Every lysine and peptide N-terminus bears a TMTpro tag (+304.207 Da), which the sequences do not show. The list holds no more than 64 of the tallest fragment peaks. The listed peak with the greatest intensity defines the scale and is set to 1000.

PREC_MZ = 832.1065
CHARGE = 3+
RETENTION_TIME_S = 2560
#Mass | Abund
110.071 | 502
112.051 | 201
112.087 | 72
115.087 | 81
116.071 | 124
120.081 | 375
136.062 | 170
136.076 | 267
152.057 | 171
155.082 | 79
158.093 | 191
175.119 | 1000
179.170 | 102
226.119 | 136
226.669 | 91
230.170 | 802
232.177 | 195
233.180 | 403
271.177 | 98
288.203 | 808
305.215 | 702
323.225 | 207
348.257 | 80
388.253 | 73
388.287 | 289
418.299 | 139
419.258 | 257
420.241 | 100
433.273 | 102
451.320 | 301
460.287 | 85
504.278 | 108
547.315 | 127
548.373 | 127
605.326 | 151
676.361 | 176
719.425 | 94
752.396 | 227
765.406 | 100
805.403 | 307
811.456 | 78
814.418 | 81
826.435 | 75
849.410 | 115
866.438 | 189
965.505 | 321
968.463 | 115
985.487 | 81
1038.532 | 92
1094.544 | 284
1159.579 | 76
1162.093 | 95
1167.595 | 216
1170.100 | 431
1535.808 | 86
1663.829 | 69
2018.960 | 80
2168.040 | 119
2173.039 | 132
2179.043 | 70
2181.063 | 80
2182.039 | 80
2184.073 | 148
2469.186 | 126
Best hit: NQEEYKEVNFTSELR (confidence 0.99)
Chemical formula: C97[13C]14H174N24[15N]4O36 | Calculated mass: 2493.2997 Da | Precursor error: -0.8 ppm | Share of listed intensity explained: 48% | Backbone bonds with an ion: 13 of 14 | Protein's organism: Homo sapiens | Observed mass: 2493.298 Da | Residues the ladder does not order: S12-E13
Fragment annotation:
- 175.119: y1 +R
- 288.203: y2 +L
- 504.278: y4 +SE
- 605.326: y5 +T
- 752.396: y6 +F
- 866.438: y7 +N
- 965.505: y8 +V
- 1094.544: y9 +E
- 1038.532: y14(2+)
- 419.258: b1 +N
- 547.315: b2 +Q
- 676.361: b3 +E
- 805.403: b4 +E
- 968.463: b5 +Y
- 765.406: b7(2+) +KE
- 158.093: y1-17
- 271.177: y2-17
- 849.410: y7-17
- 826.435: prec-17(3+)
- 112.087: R-17 immonium
- 120.081: F immonium
- 136.076: Y immonium
- 305.215: whole tag

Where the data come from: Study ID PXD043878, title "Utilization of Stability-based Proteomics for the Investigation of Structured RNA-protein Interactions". The sample material stems from Homo sapiens. Conditions of this sample: strain: LNCaP; material: nuclear lysate. The proteins had been digested by trypsin. Data were collected with HCD fragmentation on Orbitrap Exploris 480.